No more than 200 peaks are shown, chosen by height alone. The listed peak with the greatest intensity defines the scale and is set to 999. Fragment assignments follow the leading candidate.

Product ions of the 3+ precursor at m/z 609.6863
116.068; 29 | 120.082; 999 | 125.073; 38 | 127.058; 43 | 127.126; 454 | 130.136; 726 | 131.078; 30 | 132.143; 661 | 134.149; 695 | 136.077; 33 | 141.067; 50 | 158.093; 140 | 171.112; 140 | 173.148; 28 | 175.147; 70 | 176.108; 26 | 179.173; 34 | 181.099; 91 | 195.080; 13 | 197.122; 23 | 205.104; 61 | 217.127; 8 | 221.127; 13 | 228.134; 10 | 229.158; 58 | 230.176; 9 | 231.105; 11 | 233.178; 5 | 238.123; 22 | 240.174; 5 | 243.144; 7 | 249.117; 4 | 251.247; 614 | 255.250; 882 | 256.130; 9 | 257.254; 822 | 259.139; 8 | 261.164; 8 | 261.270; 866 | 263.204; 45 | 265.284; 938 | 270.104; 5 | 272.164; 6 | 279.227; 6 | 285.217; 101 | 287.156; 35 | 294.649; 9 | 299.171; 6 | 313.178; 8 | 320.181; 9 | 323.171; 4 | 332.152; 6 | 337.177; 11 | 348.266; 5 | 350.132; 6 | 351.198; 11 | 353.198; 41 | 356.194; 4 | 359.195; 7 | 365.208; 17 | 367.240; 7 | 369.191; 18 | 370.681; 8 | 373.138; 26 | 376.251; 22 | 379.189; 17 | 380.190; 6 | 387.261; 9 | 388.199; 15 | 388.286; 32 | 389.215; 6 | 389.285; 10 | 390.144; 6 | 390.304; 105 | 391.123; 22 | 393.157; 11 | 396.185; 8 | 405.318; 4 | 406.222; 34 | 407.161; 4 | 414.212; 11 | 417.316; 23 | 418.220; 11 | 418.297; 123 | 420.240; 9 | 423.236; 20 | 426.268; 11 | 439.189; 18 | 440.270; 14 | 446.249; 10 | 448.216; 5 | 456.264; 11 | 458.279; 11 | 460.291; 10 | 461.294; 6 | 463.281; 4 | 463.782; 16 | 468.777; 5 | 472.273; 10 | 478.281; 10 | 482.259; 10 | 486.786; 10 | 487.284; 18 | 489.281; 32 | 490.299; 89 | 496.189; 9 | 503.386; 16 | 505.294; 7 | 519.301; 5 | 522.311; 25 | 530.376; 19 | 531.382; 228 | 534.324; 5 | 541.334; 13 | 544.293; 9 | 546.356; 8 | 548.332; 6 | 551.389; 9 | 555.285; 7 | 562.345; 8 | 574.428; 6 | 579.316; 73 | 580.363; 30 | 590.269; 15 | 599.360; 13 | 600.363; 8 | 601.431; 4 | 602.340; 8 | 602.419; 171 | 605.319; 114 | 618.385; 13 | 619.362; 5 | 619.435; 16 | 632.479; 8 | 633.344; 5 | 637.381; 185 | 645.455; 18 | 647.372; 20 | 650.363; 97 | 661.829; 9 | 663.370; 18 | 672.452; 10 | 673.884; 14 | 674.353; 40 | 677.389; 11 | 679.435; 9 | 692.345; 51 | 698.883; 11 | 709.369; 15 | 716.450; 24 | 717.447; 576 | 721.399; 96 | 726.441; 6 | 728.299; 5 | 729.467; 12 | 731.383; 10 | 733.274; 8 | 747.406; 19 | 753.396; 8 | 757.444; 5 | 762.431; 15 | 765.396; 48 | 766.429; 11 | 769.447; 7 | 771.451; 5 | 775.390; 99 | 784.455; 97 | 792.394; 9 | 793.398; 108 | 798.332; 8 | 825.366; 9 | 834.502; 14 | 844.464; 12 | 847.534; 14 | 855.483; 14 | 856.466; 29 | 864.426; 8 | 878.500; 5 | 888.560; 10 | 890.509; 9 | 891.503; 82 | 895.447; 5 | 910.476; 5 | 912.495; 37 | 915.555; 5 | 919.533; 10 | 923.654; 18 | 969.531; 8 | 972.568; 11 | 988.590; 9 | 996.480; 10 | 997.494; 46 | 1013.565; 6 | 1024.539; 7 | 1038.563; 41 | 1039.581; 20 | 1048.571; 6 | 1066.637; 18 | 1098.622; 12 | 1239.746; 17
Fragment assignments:
120.082	imm F
127.126	reporter
130.136	reporter
132.143	reporter
134.149	reporter
256.130	internal PTG
390.304	a_1
418.297	b_1
503.386	a_2
531.382	b_2
562.345	y_2-H2O
574.428	a_3
580.363	y_2
602.419	b_3
637.381	y_3
717.447	b_4
766.429	y_4-H2O
784.455	y_4
855.483	y_5
912.495	y_6
915.555	b_6
972.568	b_7
1013.565	y_7
Proposed sequence: [TMTpro]-LLADPTGAFGK[TMTpro]E (0.99)
Modifications: a TMTpro tag on the N-terminus and a TMTpro tag on K11
Elemental formula: C71[13C]14H137N15[15N]4O24
Theoretical neutral mass: 1826.0435 Da
Share of listed intensity explained: 40%
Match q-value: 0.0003
Protein's organism: Cricetulus griseus
Precursor neutral mass: 1826.037 Da

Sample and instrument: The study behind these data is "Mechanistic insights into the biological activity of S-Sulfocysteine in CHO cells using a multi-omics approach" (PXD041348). The sample originates from Cricetulus griseus. Recorded for this sample: run type: fraction series; strain: CHO-K1 GS; material: cells; extract: tryptic peptides, high pH reversed-phase fraction; fraction: fraction 3. enzyme=trypsin. Mass spectrometer used: timsTOF Pro.